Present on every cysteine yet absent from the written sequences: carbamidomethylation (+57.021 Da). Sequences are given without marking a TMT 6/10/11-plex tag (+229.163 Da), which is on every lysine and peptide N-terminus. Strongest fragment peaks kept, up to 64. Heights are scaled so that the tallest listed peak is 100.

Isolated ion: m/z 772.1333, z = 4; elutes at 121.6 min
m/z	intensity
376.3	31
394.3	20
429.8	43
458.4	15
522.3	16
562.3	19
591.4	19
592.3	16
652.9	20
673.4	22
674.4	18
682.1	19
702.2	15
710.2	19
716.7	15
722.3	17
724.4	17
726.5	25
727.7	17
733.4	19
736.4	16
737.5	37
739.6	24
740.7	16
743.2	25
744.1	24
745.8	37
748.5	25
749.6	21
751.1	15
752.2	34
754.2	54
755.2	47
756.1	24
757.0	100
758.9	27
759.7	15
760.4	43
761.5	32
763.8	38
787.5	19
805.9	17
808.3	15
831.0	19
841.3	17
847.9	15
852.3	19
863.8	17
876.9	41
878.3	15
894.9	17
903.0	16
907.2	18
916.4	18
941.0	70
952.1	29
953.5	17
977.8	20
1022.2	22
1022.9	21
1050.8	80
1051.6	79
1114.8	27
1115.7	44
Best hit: LDSQNAQGYEWIFIAWSPDHSHVR
How sure: high
Other candidates: -
Modifications: only the fixed ones
Calculated monoisotopic mass: 3084.5045 Da
Precursor error: -0.1 ppm
Backbone bonds with an ion: 7 of 23
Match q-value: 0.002
Observed mass: 3084.504 Da
Order not shown by the fragments: L1-D2, S3-Q4, Y9-I12, F13-R24
Labelled peaks: 458.4 is b2, 673.4 is b4, 726.5 is y12^2, 787.5 is b5, 876.9 is y22^3, 916.4 is y8-18, 1022.2 is y16^2, 1050.8 is y17^2, 1114.8 is y18^2

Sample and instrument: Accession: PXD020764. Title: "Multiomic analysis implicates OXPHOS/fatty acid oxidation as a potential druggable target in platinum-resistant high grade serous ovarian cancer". Sample origin: Homo sapiens. Sample details: material: cells; health: high grade serous ovarian cancer; extract: acetyl-lysine peptide enrichment (acetylome); multiplexed conditions: cell line pairs (platinum-sensitive and resistant), carboplatin 8 h, 24 h or vehicle, plus bridge channel. Digested with trypsin. Instrument: Orbitrap Fusion; fragmentation: CID. Low-resolution MS/MS; allow 0.5 m/z on fragment masses.